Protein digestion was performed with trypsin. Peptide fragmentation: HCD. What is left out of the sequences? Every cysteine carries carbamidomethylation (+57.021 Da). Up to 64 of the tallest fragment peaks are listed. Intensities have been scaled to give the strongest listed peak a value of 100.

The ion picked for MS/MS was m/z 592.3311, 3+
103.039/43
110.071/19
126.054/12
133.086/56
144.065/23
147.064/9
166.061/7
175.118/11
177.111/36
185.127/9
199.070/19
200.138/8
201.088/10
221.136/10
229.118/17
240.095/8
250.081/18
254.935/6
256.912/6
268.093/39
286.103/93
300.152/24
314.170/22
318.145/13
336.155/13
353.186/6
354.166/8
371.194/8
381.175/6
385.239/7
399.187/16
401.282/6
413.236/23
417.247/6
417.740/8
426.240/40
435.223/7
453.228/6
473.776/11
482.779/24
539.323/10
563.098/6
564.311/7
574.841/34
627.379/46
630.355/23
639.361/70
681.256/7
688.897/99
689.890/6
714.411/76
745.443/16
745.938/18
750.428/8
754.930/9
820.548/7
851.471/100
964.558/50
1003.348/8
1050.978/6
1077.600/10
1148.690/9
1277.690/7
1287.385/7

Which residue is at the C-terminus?
Arginine (R)

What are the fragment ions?
175.118	y1
401.282	y3
627.379	y5
714.411	y6
851.471	y7
426.240	y7^2+
964.558	y8
482.779	y8^2+
539.323	y9^2+
574.841	y10^2+
639.361	y11^2+
688.897	y12^2+
745.443	y13^2+
286.103	b2
399.187	b3
473.776	y8-H2O^2+
630.355	y11-H2O^2+
268.093	b2-H2O
381.175	b3-H2O
144.065	a1
371.194	a3
185.127	int AI
201.088	int EA
229.118	int VE
300.152	int VEA
314.170	int EAI
413.236	int IVEA
110.071	immonium H
745.938	y13^2+ 13C

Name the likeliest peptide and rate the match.
(ac)-ENIVEAIIHSPELIR
Estimated confidence: strong, 90%
Alternatives: none in contention